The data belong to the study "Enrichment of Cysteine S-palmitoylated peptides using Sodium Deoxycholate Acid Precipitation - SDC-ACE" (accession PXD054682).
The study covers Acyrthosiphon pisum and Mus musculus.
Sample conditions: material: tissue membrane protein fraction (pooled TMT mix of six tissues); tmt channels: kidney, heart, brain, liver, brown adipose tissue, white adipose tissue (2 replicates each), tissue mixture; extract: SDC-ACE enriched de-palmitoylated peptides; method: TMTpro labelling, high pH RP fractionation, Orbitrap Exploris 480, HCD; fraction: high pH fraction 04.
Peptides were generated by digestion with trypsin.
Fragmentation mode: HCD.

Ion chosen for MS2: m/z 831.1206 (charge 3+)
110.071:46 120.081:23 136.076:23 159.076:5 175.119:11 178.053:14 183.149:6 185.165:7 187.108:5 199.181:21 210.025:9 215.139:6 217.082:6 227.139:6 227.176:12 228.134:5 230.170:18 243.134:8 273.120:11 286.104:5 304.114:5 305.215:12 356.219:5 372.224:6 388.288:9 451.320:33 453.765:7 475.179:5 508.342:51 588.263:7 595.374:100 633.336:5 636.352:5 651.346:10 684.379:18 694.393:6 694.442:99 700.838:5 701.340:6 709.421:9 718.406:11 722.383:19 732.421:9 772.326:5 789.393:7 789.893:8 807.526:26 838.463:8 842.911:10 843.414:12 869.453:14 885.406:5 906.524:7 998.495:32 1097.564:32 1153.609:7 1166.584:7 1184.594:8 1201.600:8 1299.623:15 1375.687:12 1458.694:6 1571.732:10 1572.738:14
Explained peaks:
m/z 451.320: y1
m/z 508.342: y2
m/z 595.374: y3
m/z 694.442: y4
m/z 807.526: y5
m/z 227.176: b2
m/z 356.219: b3
m/z 651.346: b6
m/z 722.383: b7
m/z 869.453: b8
m/z 998.495: b9
m/z 1097.564: b10
m/z 1184.594: b11
m/z 1299.623: b12
m/z 700.838: b13(2+)
m/z 1571.732: b15
m/z 842.911: b16(2+)
m/z 633.336: b6-18
m/z 1166.584: b11-18
m/z 199.181: a2
m/z 694.393: a7
m/z 159.076: int(AS)
m/z 187.108: int(VS)
m/z 215.139: int(LE-28)
m/z 217.082: int(DT)
m/z 228.134: int(NL)
m/z 243.134: int(LE)
m/z 273.120: int(TGN)
m/z 286.104: int(SDT-18)
m/z 304.114: int(SDT)
m/z 110.071: imm. H
m/z 120.081: imm. F
m/z 305.215: cleaved tag
m/z 701.340: b13(2+) M+1
m/z 843.414: b16(2+) M+1
m/z 1572.738: b15 M+1
Ranked matches:
  LLEASHAFEVSDTGNLIVSGK[TMTpro] (0.99)
Precursor error: +4.4 ppm; Backbone bonds with an ion: 16 of 20; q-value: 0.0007; Source protein: Fatty acid synthase (Fasn, P19096); Location: 937-957; Protein's organism: Mus musculus; Observed mass: 2490.340 Da; Order not fixed by the main ion series: A4-H6, G14-N15